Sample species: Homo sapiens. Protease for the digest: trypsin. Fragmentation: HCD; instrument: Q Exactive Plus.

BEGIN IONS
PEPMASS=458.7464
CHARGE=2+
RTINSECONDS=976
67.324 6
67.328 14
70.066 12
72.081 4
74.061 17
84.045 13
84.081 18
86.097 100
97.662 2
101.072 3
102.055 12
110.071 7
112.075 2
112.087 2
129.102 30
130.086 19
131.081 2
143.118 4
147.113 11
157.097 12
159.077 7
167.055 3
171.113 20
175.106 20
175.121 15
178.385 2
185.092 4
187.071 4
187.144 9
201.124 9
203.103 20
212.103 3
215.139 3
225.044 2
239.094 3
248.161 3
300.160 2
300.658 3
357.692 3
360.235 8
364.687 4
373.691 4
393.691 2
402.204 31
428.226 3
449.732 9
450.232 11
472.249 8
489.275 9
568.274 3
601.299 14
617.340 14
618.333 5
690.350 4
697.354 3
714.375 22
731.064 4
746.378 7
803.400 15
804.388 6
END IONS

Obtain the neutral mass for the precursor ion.
Result 915.478 Da; calc: (m/z − 1.00728) × 2.

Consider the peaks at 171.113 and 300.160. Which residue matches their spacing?
Peak-to-peak difference 129.047; matches glutamate (E), residue mass 129.043.

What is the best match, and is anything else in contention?
LGEQEGKR
Confidence in the match: 99%

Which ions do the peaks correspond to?
mz,ion
84.045,immonium E-H2O
84.081,immonium K-NH3
86.097,immonium L/I
101.072,immonium Q
102.055,immonium E
112.087,immonium R-NH3
143.118,a2
159.077,int(GE-CO)
171.113,b2
175.121,y1
187.071,int(GE)
300.160,b3
300.658,y5-NH3^2
360.235,y3
364.687,y6-H2O^2
373.691,y6^2
393.691,y7-NH3^2
402.204,y7^2
449.732,precursor-H2O^2
450.232,precursor-NH3^2
472.249,y4-NH3
489.275,y4
617.340,y5
746.378,y6
803.400,y7

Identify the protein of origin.
Importin subunit alpha-7 (KPNA6, O60684), residues 451 to 458.

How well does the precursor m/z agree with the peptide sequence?
Referenced to the computed m/z of 458.7460, the error is +0.9 ppm.